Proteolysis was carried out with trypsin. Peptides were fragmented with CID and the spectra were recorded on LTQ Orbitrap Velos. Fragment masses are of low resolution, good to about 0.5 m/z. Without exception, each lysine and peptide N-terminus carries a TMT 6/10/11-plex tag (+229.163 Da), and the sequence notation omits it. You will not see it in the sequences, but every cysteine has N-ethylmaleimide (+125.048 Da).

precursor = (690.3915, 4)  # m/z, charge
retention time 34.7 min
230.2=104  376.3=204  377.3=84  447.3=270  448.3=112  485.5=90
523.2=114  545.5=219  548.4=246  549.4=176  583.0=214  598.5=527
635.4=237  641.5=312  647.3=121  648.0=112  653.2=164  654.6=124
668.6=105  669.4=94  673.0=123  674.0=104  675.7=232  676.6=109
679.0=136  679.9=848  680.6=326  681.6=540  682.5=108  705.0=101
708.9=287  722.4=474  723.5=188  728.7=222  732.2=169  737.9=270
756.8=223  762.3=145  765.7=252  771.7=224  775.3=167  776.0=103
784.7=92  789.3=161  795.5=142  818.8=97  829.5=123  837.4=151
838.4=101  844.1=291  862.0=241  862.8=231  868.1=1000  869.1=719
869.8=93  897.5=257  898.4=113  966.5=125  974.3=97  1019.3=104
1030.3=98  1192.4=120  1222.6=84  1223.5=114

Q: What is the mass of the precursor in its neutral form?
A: That works out to 2757.537 Da: (m/z − 1.00728) × 4.

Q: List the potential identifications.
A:
* QRWPGLEKLPEEDSSTAK, probability 99%

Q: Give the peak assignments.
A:
376.3 y1
447.3 y2
448.3 y2+i
548.4 y3 or y8²⁺
598.5 b11³⁺
635.4 y4
641.5 b12³⁺
679.9 b13³⁺
722.4 y5
723.5 y5+i
837.4 y6
838.4 y6+i
897.5 b11²⁺
966.5 y7
1019.3 b13²⁺
1030.3 y15²⁺

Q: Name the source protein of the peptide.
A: Molybdenum cofactor biosynthesis protein 1 (Mocs1, Q5RKZ7), residues 273 to 290.

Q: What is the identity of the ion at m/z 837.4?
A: Ion y6 is the peak at m/z 837.4: the last 6 residues (DSSTAK), charge 1+.

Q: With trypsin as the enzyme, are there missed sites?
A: 2: after R2 and K8.

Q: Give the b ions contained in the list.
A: b11, b12 and b13.